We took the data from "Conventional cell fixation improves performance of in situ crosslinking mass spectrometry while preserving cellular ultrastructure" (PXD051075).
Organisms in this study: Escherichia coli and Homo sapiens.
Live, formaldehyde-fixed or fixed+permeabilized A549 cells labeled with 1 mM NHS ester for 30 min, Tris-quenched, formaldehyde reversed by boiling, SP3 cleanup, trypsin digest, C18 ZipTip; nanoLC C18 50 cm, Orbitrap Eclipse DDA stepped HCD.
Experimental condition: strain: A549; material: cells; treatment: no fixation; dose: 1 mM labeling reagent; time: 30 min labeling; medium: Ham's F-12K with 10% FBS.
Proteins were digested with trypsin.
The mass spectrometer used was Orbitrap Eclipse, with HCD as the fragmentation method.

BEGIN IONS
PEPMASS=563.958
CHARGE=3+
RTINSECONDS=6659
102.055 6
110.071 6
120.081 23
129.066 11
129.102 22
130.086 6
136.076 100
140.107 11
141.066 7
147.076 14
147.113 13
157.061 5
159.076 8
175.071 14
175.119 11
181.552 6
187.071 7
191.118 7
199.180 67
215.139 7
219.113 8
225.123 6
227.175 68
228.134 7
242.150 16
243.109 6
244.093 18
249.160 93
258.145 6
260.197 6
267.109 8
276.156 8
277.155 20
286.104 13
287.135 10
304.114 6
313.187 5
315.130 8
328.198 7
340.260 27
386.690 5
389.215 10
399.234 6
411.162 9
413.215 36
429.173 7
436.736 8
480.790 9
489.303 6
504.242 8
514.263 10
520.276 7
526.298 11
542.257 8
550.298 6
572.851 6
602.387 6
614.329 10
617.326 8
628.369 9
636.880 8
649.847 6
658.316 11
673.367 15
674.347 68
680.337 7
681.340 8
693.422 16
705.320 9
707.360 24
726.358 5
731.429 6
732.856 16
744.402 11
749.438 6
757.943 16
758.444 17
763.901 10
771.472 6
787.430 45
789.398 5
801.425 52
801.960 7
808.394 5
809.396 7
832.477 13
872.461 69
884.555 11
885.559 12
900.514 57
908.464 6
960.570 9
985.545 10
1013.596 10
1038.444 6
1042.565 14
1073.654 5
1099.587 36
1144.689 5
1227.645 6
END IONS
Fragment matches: [(102.055, "imm E"), (110.071, "imm H"), (120.081, "imm F"), (129.102, "y1-18"), (130.086, "y1-17"), (136.076, "imm Y"), (147.113, "y1"), (228.134, "int GGI"), (242.150, "int GIA"), (243.109, "int GAGG"), (244.093, "int N(deam)AG"), (249.160, "a2"), (258.145, "y2-18"), (276.156, "y2"), (277.155, "b2"), (313.187, "int IAGA"), (315.130, "int N(deam)AGA"), (413.215, "y3"), (436.736, "y8(2+)"), (526.298, "y4"), (550.298, "y11(2+)"), (614.329, "y13(2+)"), (649.847, "y14(2+)"), (673.367, "y5"), (705.320, "b8"), (707.360, "y15(2+)"), (744.402, "y6"), (763.901, "y16(2+)"), (801.425, "y7"), (872.461, "y8"), (985.545, "y9"), (1042.565, "y10"), (1099.587, "y11"), (1227.645, "y13")]
Plausible peptides:
1. YLN(deam)AGAGGIAGAFIHEK | very high
Mods: deamidation on N3
Molecular formula: C77H116N20O23
Backbone bonds with an ion: 15 of 16
Protein: Kynureninase (KYNU, Q16719)
Organism: Homo sapiens
Neutral mass: 1688.852 Da
Order not shown by the fragments: G5-A6